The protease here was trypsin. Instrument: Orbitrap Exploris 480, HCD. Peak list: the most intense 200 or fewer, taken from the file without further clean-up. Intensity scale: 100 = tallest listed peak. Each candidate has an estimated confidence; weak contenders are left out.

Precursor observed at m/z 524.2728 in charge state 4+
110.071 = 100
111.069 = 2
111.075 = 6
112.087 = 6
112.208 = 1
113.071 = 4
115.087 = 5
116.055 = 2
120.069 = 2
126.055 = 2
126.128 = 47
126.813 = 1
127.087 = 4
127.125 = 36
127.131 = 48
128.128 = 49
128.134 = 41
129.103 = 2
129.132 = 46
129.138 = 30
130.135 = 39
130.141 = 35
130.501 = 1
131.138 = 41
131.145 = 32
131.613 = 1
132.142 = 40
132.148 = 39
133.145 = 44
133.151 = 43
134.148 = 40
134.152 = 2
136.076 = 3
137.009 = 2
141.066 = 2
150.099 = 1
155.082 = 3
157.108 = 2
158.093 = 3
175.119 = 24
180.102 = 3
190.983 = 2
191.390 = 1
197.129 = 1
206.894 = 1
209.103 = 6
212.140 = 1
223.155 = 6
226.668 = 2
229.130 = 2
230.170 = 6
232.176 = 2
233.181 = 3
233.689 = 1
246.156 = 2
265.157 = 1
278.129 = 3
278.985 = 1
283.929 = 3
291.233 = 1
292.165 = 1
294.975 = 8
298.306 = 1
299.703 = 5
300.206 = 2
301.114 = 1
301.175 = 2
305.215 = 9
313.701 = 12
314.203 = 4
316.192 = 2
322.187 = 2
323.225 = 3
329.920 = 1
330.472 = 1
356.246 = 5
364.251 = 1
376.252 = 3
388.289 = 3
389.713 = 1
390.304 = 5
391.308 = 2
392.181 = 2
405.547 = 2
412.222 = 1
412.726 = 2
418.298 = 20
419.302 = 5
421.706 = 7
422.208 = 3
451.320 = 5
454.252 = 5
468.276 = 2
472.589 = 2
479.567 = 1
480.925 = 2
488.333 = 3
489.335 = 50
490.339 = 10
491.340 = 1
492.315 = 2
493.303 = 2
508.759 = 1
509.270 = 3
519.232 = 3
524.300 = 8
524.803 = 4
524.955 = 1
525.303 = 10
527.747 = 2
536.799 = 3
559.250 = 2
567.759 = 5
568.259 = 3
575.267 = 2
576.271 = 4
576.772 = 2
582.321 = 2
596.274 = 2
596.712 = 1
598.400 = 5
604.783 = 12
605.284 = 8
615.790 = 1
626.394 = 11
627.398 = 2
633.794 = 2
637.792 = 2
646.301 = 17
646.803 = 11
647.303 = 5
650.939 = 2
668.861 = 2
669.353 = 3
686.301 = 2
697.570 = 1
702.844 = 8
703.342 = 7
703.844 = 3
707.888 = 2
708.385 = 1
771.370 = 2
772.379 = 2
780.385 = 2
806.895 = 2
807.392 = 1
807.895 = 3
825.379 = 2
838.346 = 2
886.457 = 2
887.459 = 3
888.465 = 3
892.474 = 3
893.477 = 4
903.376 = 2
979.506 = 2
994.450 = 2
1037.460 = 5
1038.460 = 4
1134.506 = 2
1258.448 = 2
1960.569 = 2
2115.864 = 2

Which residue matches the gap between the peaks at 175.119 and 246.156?
The observed gap, 71.037, agrees with the residue mass of alanine (A), 71.037.

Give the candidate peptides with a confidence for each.
[TMTpro]-IAHIM[Oxidation]GPPDRCEHAAR - high, 99%

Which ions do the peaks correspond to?
Imm-H = 110.071; b2 = 489.335; reporter = 128.128; reporter = 127.131; reporter = 126.128; reporter = 129.132; reporter = 133.145; reporter = 133.151; reporter = 131.138; reporter = 128.134; reporter = 134.148; reporter = 132.142; reporter = 132.148; reporter = 130.135; reporter = 127.125; reporter = 130.141; reporter = 131.145; reporter = 129.138; y1 = 175.119; b1 = 418.298; b3^2+ = 313.701; y11^2+ = 604.783; b3 = 626.394; b2 isotope = 490.339; whole tag = 305.215; y11^2+ isotope = 605.284; y7^2+ = 421.706; int. AH = 209.103; Imm-H isotope = 111.075; Imm-R-17 = 112.087; y4 = 454.252; y9-17 = 1037.460; a1 = 390.304; y10-17^2+ = 567.759; a3 = 598.400; b1 isotope = 419.302; b3^2+ isotope = 314.203; int. GP-28 = 127.087; y10^2+ = 576.271; y9-17 isotope = 1038.460; y1-17 = 158.093; y10-17^2+ isotope = 568.259; y7^2+ isotope = 422.208; int. GP = 155.082; y9-17^2+ = 519.232; y1-18 = 157.108; y9^2+ = 527.747; reporter = 134.152; y10-17 = 1134.506; b3 isotope = 627.398; y10^2+ isotope = 576.772; y6 = 686.301; y2 = 246.156; y7-17 = 825.379; a1 isotope = 391.308; y11-17^2+ = 596.274; int. AHI = 322.187; y2-17 = 229.130; b2 2nd isotope = 491.340

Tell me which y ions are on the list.
y1, y2, y4, y6, y7, y9, y10 and y11.

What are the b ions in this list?
b1, b2 and b3.

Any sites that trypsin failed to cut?
Number missed: 1, directly after R10.

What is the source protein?
Far upstream element-binding protein 2 (KHSRP, Q92945), residues 369 to 384.